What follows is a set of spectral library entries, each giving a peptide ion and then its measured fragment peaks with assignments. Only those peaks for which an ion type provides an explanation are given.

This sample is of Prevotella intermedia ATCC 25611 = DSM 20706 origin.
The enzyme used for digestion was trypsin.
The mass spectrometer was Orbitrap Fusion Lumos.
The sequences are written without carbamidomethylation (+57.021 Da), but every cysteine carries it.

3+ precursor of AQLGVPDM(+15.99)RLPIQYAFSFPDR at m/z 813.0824
120.080 24 Imm-F
136.075 34 Imm-Y
175.118 30 y1
183.076 16 b2-NH3
200.102 50 b2
254.149 11 int GVP
270.182 7 int LGV
313.187 11 b3
353.181 10 b4-NH3
370.207 12 b4
768.368 9 y6
828.382 11 b8
839.404 15 y7
846.946 46 y14-CH4SO++
878.945 34 y14++
936.463 10 y15++
952.985 63 y16-CH4SO++
953.487 81 y16-CH4SO++ M+1
984.984 100 y16++
1002.466 8 y8
1031.029 31 y18-CH4SO++
1034.525 11 y17++
1063.030 34 y18++
1087.572 25 y19-CH4SO++
1088.071 39 y19-CH4SO++ M+1
1119.562 21 y19++
1289.689 8 b12-H2O
Certainty: very high, 99%

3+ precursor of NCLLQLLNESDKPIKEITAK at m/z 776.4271
129.102 100 y1-H2O
130.086 11 y1-NH3
147.113 22 y1
218.150 10 y2
247.085 14 a2
258.054 8 b2-NH3
275.081 78 b2
319.198 24 y3
355.234 23 int LLQ
371.139 12 b3-NH3
388.165 67 b3
432.281 11 y4
501.250 8 b4
514.328 8 y9++
689.417 8 y6
736.901 19 y13++
793.446 20 y14++
849.984 40 y15++
850.486 51 y15++ M+1
899.557 26 y8
905.009 11 y16-H2O++
905.503 26 y16-NH3++
906.002 36 y16-NH3++ M+1
914.015 42 y16++
970.555 48 y17++
971.058 63 y17++ M+1
1027.099 39 y18++
1027.603 58 y18++ M+1
1167.583 11 b10-H2O
1229.707 11 y11
1472.789 9 y13
1473.802 12 y13 M+1
Certainty: very high, 99%

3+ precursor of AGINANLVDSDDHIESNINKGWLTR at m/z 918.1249
110.071 20 Imm-H
158.092 12 y1-NH3
159.091 10 Imm-W
175.119 26 y1
242.150 14 b3
338.184 11 b4-H2O
339.166 10 b4-NH3
356.192 15 b4
389.253 10 y3
413.215 14 int INAN
427.228 10 b5
524.247 26 b6-NH3
632.352 29 y5
637.333 14 b7-NH3
784.420 49 y13++
841.935 19 y14++
842.438 22 y14++ M+1
874.490 20 y7
942.962 25 y16++
943.464 48 y16++ M+1
991.965 18 y17-NH3++
1000.476 64 y17++
1041.501 23 y18-NH3++
1050.009 56 y18++
1050.511 100 y18++ M+1
1101.609 13 y9
1106.554 33 y19++
1155.064 16 y20-NH3++
1163.573 33 y20++
1188.642 39 y10
1199.093 28 y21++
1199.593 62 y21++ M+1
1256.102 20 y22++
1317.690 53 y11
1430.778 14 y12
1567.833 11 y13
Certainty: very high, 99%

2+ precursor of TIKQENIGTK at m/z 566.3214
84.080 15 Imm-K-NH3
86.096 5 Imm-L/I
101.071 3 Imm-Q
101.107 3 Imm-K
129.102 99 y1-H2O
130.086 13 y1-NH3
143.117 5 int IG-CO
147.113 36 y1
171.112 9 int IG
187.144 100 a2
215.139 13 b2
248.160 7 y2
305.182 18 y3
418.266 10 y4
450.744 11 y8-NH3++
459.256 57 y8++
515.802 5 y9++
532.308 6 y5
661.350 17 y6
771.398 10 y7-H2O
772.391 21 y7-NH3
789.409 44 y7
899.496 7 y8-H2O
900.485 4 y8-NH3
917.505 55 y8
Certainty: very high, 99%

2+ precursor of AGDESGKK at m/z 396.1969
84.080 19 Imm-K-NH3
101.070 27 a2
129.066 47 b2
129.102 77 y1-H2O
130.086 21 y1-NH3
147.112 27 y1
186.123 32 int GK
244.092 29 b3
245.076 18 int DE
265.650 22 y5-H2O++
273.154 18 int SGK
332.168 14 y6++
332.230 31 y3
360.679 40 y7++
419.260 77 y4
548.303 39 y5
663.331 45 y6
720.352 100 y7
Certainty: very high, 99%

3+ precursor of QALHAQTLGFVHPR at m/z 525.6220
101.070 3 a1
110.071 13 Imm-H
120.080 17 Imm-F
172.108 4 a2
175.118 7 y1
200.102 6 b2
205.118 9 y3++
209.103 2 int HA
251.150 3 int LH
254.653 6 y4++
255.145 2 y2-NH3
272.171 32 y2
295.176 2 b3-H2O
313.187 2 b3
316.169 12 b6-H2O++
322.187 2 int ALH
328.187 6 y5++
356.698 10 y6++
366.693 13 b7-H2O++
375.698 5 b7++
409.231 32 y3
413.238 3 y7++
421.563 3 y11+++
423.234 2 b8-H2O++
432.235 5 b8++
433.219 6 b4-NH3
441.224 3 int GFVH
450.246 3 b4
451.745 3 b9-H2O++
503.271 5 b5-H2O
504.257 8 b5-NH3
508.298 28 y4
519.619 7 precursor-H2O+++
519.950 16 precursor-NH3+++
563.311 2 y10++
631.329 2 b6-H2O
631.841 8 y11++
632.317 9 b6-NH3
649.339 5 b6
655.366 18 y5
695.361 3 y6-NH3
712.388 100 y6
723.900 3 y13++
732.378 8 b7-H2O
733.364 16 b7-NH3
750.388 12 b7
825.471 16 y7
845.461 2 b8-H2O
846.453 2 b8-NH3
902.479 4 b9-H2O
903.468 12 b9-NH3
920.498 18 b9
926.519 14 y8
1049.555 2 b10-H2O
1050.535 6 b10-NH3
1054.577 4 y9
1067.554 2 b10
1068.565 2 b10 M+1
1125.612 5 y10
1149.604 3 b11-NH3
Certainty: very high, 99%